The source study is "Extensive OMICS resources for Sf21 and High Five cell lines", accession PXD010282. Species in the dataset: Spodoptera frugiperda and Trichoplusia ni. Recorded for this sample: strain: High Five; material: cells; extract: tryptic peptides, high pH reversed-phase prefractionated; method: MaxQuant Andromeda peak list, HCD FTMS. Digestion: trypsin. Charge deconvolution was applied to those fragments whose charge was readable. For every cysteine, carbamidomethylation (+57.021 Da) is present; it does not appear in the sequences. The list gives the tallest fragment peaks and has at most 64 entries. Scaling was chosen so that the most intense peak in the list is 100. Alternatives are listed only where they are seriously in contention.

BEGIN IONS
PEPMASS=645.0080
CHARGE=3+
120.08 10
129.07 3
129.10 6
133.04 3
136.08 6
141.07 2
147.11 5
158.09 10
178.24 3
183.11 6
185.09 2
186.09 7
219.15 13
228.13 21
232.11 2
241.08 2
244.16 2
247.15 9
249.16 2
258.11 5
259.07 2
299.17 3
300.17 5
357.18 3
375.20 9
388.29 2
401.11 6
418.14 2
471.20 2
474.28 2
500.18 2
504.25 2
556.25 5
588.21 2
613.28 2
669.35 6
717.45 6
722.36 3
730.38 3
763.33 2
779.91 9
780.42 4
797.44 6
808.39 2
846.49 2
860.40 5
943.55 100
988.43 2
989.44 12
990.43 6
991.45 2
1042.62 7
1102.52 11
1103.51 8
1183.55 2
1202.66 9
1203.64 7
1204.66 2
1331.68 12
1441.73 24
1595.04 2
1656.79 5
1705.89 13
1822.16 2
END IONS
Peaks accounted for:
immonium F 120.08
b2+ 129.07
y1-H2O+ 129.10
immonium C(cam) 133.04
y1+ 147.11
VF-CO internal 219.15
b3+ 228.13
VF internal 247.15
QE internal 258.11
VQE internal 357.18
b4+ 375.20
y3+ 388.29
QEC internal 418.14
b5+ 474.28
FVQE internal 504.25
PESLEL internal 669.35
y6+ 717.45
y12++ 730.38
y13++ 779.91
y7+ 846.49
y8+ 943.55
y9+ 1042.62
y10+ 1202.66
y11+ 1331.68
y12-H2O+ 1441.73
y14+ 1705.89
Proposed sequence: GAVFVQECVPESLELKK
Estimated confidence: 99%
Other candidates: none found
Modified residues: only the fixed ones
Error: -0.2 ppm
Matched intensity: 65%
Bond coverage: 12 of 16
Measured neutral mass: 1932.002 Da
Order not fixed by the main ion series: G1-A2, S12-E14, L15-K16